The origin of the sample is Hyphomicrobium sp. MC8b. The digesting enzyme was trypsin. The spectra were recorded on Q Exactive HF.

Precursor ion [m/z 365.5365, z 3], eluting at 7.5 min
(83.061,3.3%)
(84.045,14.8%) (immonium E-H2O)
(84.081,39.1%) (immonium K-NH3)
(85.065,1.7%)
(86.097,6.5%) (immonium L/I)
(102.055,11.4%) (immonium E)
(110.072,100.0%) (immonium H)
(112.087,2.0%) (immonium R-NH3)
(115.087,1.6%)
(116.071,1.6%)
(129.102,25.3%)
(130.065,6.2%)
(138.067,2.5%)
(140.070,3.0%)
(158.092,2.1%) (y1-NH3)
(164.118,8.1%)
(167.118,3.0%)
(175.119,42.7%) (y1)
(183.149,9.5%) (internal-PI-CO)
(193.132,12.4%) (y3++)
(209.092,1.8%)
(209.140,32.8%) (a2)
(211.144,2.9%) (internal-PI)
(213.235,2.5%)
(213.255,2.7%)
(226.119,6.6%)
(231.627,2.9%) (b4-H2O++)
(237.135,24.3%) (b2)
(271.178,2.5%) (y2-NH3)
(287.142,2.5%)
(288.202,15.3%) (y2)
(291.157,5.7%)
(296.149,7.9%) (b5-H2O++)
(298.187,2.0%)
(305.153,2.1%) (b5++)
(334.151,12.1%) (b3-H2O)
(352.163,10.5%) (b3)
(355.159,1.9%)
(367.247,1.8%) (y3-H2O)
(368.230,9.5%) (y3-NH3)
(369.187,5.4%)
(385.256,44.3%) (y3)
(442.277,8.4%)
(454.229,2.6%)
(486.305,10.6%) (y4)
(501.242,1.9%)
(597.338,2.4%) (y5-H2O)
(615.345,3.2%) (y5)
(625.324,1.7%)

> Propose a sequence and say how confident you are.
HVDKETPIR [0.99]

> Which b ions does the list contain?
b2, b3 and b5.

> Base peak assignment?
The signal at m/z 110.072 corresponds to immonium H, namely the immonium ion of histidine.

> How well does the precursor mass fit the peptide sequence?
Using the theoretical m/z of 365.5366, one obtains an error of -0.3 ppm.